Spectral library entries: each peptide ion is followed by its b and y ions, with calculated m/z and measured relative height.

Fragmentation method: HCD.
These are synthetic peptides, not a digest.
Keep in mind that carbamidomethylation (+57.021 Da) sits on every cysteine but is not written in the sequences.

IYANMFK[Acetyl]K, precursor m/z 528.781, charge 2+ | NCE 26
147.113 [40] y1, 277.155 [290] b2, 317.218 [60] y2, 348.192 [50] b3,
462.235 [10] b4, 464.287 [90] y3, 472.239 [70] y7²⁺, 593.275 [10] b5,
595.327 [70] y4, 709.370 [200] y5, 780.407 [1000] y6, 943.471 [360] y7

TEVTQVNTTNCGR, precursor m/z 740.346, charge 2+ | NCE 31
175.119 [70] y1, 231.098 [1000] b2, 232.140 [50] y2, 330.166 [240] b3,
392.171 [70] y3, 431.214 [110] b4, 506.214 [120] y4, 559.272 [50] b5,
607.262 [160] y5, 658.341 [40] b6, 708.309 [240] y6, 822.352 [850] y7,
921.421 [630] y8, 1049.479 [330] y9, 1150.527 [500] y10, 1249.595 [150] y11

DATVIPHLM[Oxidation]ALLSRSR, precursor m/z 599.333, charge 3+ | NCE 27
187.071 [70] b2, 288.119 [120] b3, 387.187 [160] b4, 500.271 [40] b5,
600.338 [140] y10²⁺, 648.864 [1000] y11²⁺, 705.406 [310] y12²⁺, 754.940 [180] y13²⁺,
805.464 [160] y14²⁺

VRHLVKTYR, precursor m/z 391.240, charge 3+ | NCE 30
175.119 [566] y1, 220.119 [13] y3²⁺, 253.664 [184] b4²⁺, 256.177 [118] b2,
284.166 [118] y4²⁺, 303.198 [39] b5²⁺, 333.700 [39] y5²⁺, 338.182 [171] y2,
390.242 [26] y6²⁺, 393.236 [790] b3, 417.769 [26] b7²⁺, 439.230 [842] y3,
458.772 [39] y7²⁺, 506.320 [658] b4, 536.822 [66] y8²⁺, 567.325 [1000] y4,
605.388 [276] b5, 666.393 [224] y5, 733.483 [26] b6, 779.477 [26] y6

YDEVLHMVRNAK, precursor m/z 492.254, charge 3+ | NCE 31
147.113 [60] y1, 279.098 [150] b2, 408.140 [50] b3, 428.235 [290] y7²⁺,
484.777 [260] y8²⁺, 488.294 [80] y4, 534.311 [200] y9²⁺, 587.362 [90] y5,
598.832 [480] y10²⁺, 656.346 [1000] y11²⁺, 718.403 [290] y6, 855.462 [210] y7,
968.546 [60] y8

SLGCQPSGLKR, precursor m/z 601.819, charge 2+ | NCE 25
175.119 [110] y1, 201.123 [150] b2, 258.145 [70] b3, 303.214 [50] y2,
329.206 [10] y6²⁺, 393.235 [10] y7²⁺, 416.298 [10] y3, 418.175 [110] b4,
473.250 [150] y8²⁺, 473.319 [30] y4, 501.761 [1000] y9²⁺, 546.234 [140] b5,
558.303 [90] y10²⁺, 560.352 [40] y5, 643.287 [10] b6, 657.404 [950] y6,
785.463 [240] y7, 900.424 [20] b9, 945.493 [60] y8, 1002.515 [360] y9,
1028.519 [30] b10